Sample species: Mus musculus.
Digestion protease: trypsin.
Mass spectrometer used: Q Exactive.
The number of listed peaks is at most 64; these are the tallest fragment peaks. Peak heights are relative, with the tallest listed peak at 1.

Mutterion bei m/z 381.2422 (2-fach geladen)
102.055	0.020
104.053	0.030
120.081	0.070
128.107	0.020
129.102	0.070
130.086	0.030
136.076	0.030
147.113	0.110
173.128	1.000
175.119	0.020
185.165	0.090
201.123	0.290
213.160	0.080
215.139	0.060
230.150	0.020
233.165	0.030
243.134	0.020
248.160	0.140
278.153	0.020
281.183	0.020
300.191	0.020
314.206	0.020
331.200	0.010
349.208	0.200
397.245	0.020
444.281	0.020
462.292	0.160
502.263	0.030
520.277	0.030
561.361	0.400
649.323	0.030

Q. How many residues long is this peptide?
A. Its length is 7 residues.

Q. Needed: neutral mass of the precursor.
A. With 1.00728 as the proton mass, (m/z − 1.00728) × 2 = 760.470 Da.

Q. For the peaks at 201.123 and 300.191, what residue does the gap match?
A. That is a gap of 99.068, so it matches valine (V) (residue mass 99.068).

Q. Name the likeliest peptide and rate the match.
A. SLVITTK, 99%

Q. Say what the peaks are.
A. 147.11 (y1), 248.16 (y2), 349.21 (y3), 462.29 (y4), 561.36 (y5), 281.18 (y5^2), 201.12 (b2), 300.19 (b3), 129.10 (y1-H2O), 130.09 (y1-NH3), 230.15 (y2-H2O), 331.20 (y3-H2O), 444.28 (y4-H2O), 173.13 (a2), 185.17 (int LV-CO), 213.16 (int LV), 215.14 (int IT), 314.21 (int VIT)

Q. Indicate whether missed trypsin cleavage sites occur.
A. No missed sites.